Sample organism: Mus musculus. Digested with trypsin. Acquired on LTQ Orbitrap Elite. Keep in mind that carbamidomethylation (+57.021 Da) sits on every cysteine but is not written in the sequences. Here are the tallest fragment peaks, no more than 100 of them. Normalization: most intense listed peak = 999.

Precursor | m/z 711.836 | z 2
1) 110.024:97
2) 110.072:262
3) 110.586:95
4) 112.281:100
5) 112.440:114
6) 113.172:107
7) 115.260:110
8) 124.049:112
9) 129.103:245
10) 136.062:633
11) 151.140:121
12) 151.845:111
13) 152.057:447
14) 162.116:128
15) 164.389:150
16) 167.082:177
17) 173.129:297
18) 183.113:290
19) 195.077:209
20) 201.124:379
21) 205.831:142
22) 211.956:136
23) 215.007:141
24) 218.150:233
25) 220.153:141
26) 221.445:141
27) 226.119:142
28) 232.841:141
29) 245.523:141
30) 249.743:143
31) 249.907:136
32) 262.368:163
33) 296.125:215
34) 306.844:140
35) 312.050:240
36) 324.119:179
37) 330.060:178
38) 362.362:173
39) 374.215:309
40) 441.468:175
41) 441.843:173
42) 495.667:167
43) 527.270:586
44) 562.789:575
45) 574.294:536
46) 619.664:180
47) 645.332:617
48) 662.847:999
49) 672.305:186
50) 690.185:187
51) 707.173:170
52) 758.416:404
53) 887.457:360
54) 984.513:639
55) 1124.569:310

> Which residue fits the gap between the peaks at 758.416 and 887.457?
Gap: 129.041 | Match: glutamate (E) | Residue mass: 129.043

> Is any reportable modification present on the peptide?
Yes, namely phosphorylation on S4.

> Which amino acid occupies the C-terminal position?
R, arginine.

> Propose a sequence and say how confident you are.
#1 VTAS(ph)PELAEAAAGR, high

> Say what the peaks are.
ion	m/z
parent-H3PO4++	662.847
y10	984.513
y7	645.332
y11-H3PO4++	527.270
y12-H3PO4++	562.789
y6	574.294
y8	758.416
b2	201.124
y9	887.457
y12-H3PO4	1124.569
y4	374.215
a2	173.129
b2-H2O	183.113

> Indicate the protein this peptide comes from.
Ubiquitin carboxyl-terminal hydrolase MINDY-2 (Mindy2, Q6PDI6), residues 96 to 109.

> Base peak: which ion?
The peak at m/z 662.847 belongs to parent-H3PO4++, i.e. the whole peptide after loss of phosphoric acid.

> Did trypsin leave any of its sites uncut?
Missed sites: 0.

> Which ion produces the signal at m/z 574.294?
You are looking at y6 at m/z 574.294, which corresponds to the last 6 residues (EAAAGR), charge 1+.